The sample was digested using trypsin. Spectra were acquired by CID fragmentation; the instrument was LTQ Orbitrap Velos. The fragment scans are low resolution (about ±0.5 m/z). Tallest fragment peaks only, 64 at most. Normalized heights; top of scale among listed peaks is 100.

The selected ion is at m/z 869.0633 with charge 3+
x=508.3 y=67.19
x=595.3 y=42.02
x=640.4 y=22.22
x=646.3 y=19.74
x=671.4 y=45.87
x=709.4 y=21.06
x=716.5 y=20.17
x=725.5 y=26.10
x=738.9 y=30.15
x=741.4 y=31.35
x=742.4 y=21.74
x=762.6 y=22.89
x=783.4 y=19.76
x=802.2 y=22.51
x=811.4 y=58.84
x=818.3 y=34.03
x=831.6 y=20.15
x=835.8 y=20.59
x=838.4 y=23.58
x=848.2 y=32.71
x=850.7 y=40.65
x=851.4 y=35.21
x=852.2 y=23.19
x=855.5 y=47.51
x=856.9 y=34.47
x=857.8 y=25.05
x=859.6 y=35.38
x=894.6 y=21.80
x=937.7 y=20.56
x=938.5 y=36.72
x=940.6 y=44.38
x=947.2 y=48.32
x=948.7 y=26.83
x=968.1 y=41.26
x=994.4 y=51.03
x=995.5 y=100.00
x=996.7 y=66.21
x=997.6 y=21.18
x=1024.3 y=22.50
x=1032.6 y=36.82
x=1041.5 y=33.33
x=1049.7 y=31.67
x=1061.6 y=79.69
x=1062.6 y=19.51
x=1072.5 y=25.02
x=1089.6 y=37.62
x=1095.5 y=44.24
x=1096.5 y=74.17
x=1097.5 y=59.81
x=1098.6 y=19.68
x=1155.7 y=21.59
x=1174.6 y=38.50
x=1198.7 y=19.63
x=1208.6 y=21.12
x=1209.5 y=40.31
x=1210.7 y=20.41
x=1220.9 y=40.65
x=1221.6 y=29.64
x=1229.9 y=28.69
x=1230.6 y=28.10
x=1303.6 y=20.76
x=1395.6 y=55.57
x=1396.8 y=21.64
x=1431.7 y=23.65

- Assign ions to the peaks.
  - 508.3: y4
- 595.3: b6-H2O
- 671.4: y5
- 709.4: b7-NH3
- 716.5: b13++
- 818.3: y6
- 838.4: b8-NH3 or y13-H2O++
- 855.5: b8
- 894.6: b16++
- 940.6: y15++
- 968.1: b17++
- 1032.6: y17++
- 1041.5: b10
- 1049.7: b18++
- 1061.6: y8
- 1062.6: y8 iso1
- 1089.6: y18++
- 1174.6: y9
- 1303.6: y10
- 1431.7: b13

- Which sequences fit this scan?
  ENLANALEGENFEINEM[+15.9949]YPTYK
Probability correct: 0.99

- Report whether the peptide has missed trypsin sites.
  Missed sites: 0.

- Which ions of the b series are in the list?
  b8, b10, b13, b16, b17 and b18.

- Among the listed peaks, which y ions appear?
  y4, y5, y6, y8, y9, y10, y15, y17 and y18.

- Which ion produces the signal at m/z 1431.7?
  m/z 1431.7: b13, the first 13 residues (ENLANALEGENFE), charge 1+.